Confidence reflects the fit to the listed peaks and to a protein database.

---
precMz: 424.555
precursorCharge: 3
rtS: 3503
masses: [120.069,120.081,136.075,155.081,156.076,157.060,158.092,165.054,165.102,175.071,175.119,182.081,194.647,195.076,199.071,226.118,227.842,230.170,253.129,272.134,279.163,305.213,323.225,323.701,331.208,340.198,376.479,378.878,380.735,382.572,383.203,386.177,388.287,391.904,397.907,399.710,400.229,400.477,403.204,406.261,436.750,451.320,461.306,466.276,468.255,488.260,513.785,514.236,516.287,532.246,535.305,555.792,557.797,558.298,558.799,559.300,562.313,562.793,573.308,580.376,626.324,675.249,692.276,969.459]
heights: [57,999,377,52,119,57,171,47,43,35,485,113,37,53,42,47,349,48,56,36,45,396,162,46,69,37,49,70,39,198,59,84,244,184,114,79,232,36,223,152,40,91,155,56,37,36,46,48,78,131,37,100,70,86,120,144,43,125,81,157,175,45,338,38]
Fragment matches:
120.081	imm F
158.092	y1-NH3
175.119	y1
272.134	y2-NH3
305.213	cleaved tag
386.177	y3-NH3
403.204	y3
514.236	y4-H2O
532.246	y4
562.793	y6++
580.376	b2
675.249	y5-NH3
692.276	y5
Putative peptide: FK[TMTpro]C[Carbamidomethyl]ENNR
Estimated confidence: 99%
PTMs: a TMTpro tag on K2 and carbamidomethylation on C3 | Calculated monoisotopic mass: 1270.6413 Da | Explained intensity: 40% | Protein: Prolow-density lipoprotein receptor-related protein 1 (LRP1, Q07954) | Protein's organism: Homo sapiens | Observed mass: 1270.643 Da

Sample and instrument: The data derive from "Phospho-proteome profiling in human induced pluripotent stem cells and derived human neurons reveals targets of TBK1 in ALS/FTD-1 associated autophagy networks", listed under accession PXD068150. The sample under study is from Homo sapiens. Sample conditions: method: TMTpro 18-plex, Orbitrap HCD MS2. Protease used: trypsin. Fragmentation = HCD.